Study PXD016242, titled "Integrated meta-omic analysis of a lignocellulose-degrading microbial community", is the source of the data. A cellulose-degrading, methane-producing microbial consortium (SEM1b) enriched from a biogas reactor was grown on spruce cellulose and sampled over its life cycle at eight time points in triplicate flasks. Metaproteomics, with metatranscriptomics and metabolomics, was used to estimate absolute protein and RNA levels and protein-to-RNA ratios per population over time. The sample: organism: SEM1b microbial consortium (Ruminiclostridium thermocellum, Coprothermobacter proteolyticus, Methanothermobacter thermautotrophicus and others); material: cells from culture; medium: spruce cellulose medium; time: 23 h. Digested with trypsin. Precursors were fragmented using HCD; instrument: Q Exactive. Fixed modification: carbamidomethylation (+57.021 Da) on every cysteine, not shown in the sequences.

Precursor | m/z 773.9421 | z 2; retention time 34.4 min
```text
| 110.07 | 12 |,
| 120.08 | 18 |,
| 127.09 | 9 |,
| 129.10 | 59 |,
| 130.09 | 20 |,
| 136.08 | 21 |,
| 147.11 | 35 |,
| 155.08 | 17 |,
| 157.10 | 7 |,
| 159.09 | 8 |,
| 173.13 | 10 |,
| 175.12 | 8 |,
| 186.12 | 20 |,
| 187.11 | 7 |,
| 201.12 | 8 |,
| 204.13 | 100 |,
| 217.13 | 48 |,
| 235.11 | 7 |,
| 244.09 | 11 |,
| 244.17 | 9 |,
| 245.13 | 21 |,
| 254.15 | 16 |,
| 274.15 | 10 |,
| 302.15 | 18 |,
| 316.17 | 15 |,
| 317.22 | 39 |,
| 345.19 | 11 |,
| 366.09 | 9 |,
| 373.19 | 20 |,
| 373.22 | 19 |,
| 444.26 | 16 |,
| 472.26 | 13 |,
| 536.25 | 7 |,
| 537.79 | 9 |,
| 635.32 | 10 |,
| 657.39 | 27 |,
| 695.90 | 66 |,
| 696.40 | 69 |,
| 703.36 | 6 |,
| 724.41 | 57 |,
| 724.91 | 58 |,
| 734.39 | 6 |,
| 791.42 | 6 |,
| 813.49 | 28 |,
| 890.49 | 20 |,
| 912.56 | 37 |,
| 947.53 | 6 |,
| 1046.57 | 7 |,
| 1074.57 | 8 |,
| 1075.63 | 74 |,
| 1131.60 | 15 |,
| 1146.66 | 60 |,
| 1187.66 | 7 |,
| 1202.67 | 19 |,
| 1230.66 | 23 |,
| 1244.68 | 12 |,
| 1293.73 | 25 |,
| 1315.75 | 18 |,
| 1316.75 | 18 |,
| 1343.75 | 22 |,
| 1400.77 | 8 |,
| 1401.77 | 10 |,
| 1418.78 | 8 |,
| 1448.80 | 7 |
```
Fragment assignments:
- imm(F), 120.08
- GP-CO internal, 127.09
- a2, 129.10
- y1-NH3, 130.09
- imm(Y), 136.08
- y1, 147.11
- GP internal, 155.08
- b2, 157.10
- y2-H2O, 186.12
- y2-NH3, 187.11
- y2, 204.13
- PF-CO internal, 217.13
- AY internal, 235.11
- PF internal, 245.13
- b3, 254.15
- GPF internal, 302.15
- PFA internal, 316.17
- y3, 317.22
- GPFA internal, 373.19
- a5, 444.26
- b5, 472.26
- b6, 635.32
- y7, 657.39
- y13 2+, 695.90
- y13 2+ isotope, 696.40
- y14 2+, 724.41
- y14 2+ isotope, 724.91
- b7, 734.39
- y8, 813.49
- b8, 890.49
- y9, 912.56
- y10, 1075.63
- b11, 1131.60
- y11, 1146.66
- a12, 1202.67
- b12, 1230.66
- y12, 1293.73
- a13, 1315.75
- a13 isotope, 1316.75
- b13, 1343.75
- b14, 1400.77
- b14 isotope, 1401.77
Peptide matches:
1. VGPFAYVRPGSVIGK (0.99)
Elemental formula: C73H115N19O18
Precursor mass error: +1.9 ppm
Matched intensity: 86%
Bond coverage: 12 of 14
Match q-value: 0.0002
Protein: Bifunctional protein GlmU (glmU, A3DIP9)
Protein positions: 326-340
Taxon: Acetivibrio thermocellus
Order not shown by the fragments: P9-S11